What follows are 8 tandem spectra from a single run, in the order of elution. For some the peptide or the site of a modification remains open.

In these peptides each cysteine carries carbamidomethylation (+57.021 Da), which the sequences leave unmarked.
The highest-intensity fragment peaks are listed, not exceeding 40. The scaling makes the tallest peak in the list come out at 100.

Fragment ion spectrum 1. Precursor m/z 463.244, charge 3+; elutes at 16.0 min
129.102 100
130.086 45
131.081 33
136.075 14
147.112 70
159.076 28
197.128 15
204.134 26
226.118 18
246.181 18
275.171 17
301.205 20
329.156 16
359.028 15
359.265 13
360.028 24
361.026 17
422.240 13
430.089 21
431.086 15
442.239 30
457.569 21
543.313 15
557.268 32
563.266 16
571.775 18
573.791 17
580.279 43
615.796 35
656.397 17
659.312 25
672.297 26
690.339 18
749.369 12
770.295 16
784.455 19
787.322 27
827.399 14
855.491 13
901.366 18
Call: (+43.01)-REIDDDNKIVK
Estimated probability: 0.85
Not ruled out: none
Calculated monoisotopic mass: 1386.7103 Da
Order taken from the database: R1-E2
Ion assignments: 129.102 y1-18, 130.086 y1-17, 147.112 y1, 246.181 y2, 301.205 y5(2+), 329.156 b2, 359.265 y3, 442.239 b3, 457.569 parent-17(3+), 557.268 b4, 563.266 b9-17(2+), 571.775 b9(2+), 672.297 b5, 770.295 b6-17, 787.322 b6, 901.366 b7

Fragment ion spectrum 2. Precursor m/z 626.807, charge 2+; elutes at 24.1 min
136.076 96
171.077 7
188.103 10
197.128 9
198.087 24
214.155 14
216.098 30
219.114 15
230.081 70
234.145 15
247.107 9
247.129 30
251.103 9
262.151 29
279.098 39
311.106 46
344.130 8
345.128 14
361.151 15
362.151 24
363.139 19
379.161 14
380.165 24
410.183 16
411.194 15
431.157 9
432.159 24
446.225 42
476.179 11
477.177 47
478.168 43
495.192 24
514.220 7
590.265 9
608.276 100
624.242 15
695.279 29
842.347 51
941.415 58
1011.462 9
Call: QISSDYIPDSK
Estimated probability: 0.50
Not ruled out: none
Ion assignments: 136.076 Imm-Y, 214.155 a2, 234.145 y2, 446.225 y4, 514.220 b5-17, 1011.462 y9

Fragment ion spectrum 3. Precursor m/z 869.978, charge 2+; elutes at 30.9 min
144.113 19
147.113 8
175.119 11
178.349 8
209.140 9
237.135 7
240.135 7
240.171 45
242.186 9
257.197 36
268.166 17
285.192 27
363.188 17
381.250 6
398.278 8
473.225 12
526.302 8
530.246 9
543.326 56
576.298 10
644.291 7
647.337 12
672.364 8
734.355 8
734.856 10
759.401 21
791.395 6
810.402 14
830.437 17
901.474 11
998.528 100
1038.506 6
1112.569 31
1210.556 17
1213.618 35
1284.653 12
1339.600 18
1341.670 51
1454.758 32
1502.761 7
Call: (+43.01)-KIIGATNPAASEPGTIR
Estimated probability: 0.60
Not ruled out: K(+43.01)IIGATNPAASEPGTIR (prob. 0.25)
The peaks do not settle the modification site.
Protein match: Nucleoside diphosphate kinase 1 (NDK1, P39207)
Location: 86-102
Ion assignments (first sequence): 144.113 a1, 175.119 y1, 240.135 internal-PAA, 257.197 a2, 268.166 b2-17, 285.192 b2, 381.250 b3-17, 398.278 b3, 526.302 y5-17, 543.326 y5, 647.337 b13(2+), 672.364 y6, 759.401 y7, 830.437 y8, 901.474 y9, 998.528 y10, 1112.569 y11, 1213.618 y12, 1284.653 y13, 1341.670 y14, 1454.758 y15

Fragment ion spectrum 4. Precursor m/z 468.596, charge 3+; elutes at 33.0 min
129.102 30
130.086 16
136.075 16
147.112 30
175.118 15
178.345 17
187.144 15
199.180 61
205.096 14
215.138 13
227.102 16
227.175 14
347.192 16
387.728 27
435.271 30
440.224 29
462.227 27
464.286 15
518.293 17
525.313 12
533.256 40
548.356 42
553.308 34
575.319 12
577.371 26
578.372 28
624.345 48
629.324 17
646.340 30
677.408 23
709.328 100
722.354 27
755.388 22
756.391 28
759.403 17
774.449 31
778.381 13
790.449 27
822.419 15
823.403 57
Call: SKLDGQPELFIR isolated at M+1
Estimated probability: 0.90
Not ruled out: none
Calculated monoisotopic mass: 1401.7616 Da
Order taken from the database: S1-Q6, P7-E8, F10-I11
Ion assignments: 175.118 y1, 387.728 y6(2+), 435.271 y3, 548.356 y4, 629.324 b6, 774.449 y6

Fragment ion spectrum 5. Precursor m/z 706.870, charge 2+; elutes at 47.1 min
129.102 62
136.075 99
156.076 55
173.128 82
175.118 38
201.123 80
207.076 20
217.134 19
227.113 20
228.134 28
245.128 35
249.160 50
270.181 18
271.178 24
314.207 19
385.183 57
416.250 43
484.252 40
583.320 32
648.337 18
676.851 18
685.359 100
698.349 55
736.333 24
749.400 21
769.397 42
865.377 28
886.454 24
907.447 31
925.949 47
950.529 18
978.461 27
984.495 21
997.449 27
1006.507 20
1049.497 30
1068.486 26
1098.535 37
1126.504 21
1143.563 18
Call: (+43.01)-LIQEHQADFLR
Estimated probability: 0.35
Not ruled out: none
Ion assignments: 129.102 a1, 175.118 y1, 270.181 b2, 271.178 y2-17, 698.349 parent-17(2+), 749.400 y6, 886.454 y7, 978.461 b8, 1143.563 y9

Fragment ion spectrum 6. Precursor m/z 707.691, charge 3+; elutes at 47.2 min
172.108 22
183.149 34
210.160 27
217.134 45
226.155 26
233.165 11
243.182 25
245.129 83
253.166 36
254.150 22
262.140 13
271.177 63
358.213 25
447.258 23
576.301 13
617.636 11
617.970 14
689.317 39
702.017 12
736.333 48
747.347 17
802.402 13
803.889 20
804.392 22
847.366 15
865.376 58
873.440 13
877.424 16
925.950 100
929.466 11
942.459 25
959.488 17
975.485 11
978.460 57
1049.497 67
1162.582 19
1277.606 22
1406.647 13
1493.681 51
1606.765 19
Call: (+43.01)-KVPFISEDIALECEGKDK
Estimated probability: 0.90
Not ruled out: none
Calculated monoisotopic mass: 2120.0460 Da
Protein match: Photosystem I reaction center subunit N, chloroplastic (PSAN, P49107)
Location: 143-160
Order taken from the database: G15-K16, D17-K18
Ion assignments: 172.108 b1, 217.134 internal-PF-28, 243.182 a2, 245.129 internal-PF, 253.166 b2-18, 254.150 b2-17, 262.140 y2, 271.177 b2, 358.213 b6(2+), 447.258 y4, 576.301 y5, 617.636 y16(3+), 617.970 y16(3+) M+1, 689.317 internal-PFISED, 702.017 parent-17(3+), 736.333 y6, 747.347 y13(2+), 803.889 y14(2+), 804.392 y14(2+) M+1, 847.366 y7-18, 865.376 y7, 877.424 y15(2+), 925.950 y16(2+), 942.459 b8-17, 959.488 b8, 975.485 y17(2+), 978.460 y8, 1049.497 y9, 1162.582 y10, 1277.606 y11, 1406.647 y12, 1493.681 y13, 1606.765 y14

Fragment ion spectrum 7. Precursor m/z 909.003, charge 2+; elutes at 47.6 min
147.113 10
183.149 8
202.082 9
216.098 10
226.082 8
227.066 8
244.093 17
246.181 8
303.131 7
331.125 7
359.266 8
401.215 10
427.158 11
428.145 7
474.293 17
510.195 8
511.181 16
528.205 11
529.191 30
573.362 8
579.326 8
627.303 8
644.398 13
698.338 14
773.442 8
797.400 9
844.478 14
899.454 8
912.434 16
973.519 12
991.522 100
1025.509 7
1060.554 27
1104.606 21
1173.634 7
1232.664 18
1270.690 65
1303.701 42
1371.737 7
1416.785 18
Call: (+43.01)-ATGKIAQIPVSEAYLGR
Estimated probability: 0.25
Not ruled out: ATGK(+43.01)IAQIPVSEAYLGR (prob. 0.15)
The peaks do not settle the modification site.
Ion assignments (first sequence): 216.098 b2, 401.215 b4, 579.326 y5, 973.519 y9-18, 991.522 y9, 1104.606 y10, 1232.664 y11, 1303.701 y12, 1416.785 y13

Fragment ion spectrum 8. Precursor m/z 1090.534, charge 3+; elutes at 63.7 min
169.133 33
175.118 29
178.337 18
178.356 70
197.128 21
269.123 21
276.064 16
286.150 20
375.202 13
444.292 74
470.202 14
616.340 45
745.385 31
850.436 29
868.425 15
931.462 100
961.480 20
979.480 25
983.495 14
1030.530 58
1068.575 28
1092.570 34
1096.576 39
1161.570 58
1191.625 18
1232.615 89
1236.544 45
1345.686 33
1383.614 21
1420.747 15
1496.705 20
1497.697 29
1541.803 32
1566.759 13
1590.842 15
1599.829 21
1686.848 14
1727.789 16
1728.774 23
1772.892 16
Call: ERPFFNGLCDFLSSGPVIAMVWEGDGVIR isolated at M+1
Estimated probability: 0.99
Not ruled out: none
Calculated monoisotopic mass: 3267.5845 Da
Order taken from the database: E1-R2, P3-L8, C9-D10, S13-G15, P16-V17, G24-D25, G26-I28
Ion assignments: 169.133 internal-PV-28, 175.118 y1, 197.128 internal-PV, 269.123 b2-17, 276.064 internal-CD, 286.150 b2, 444.292 y4, 616.340 y6, 745.385 y7, 931.462 y8, 961.480 b8, 1030.530 y9, 1161.570 y10, 1232.615 y11, 1236.544 b10, 1345.686 y12, 1383.614 b11, 1496.705 b12, 1497.697 b12 M+1, 1541.803 y14, 1727.789 b15, 1772.892 y17

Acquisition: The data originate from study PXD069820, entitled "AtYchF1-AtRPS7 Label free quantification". The analysed material came from Arabidopsis thaliana. Sample details: material: whole seedlings; time: 11 days old. Protease used: trypsin. MS2 spectra: HCD, acquired on Orbitrap Fusion Lumos.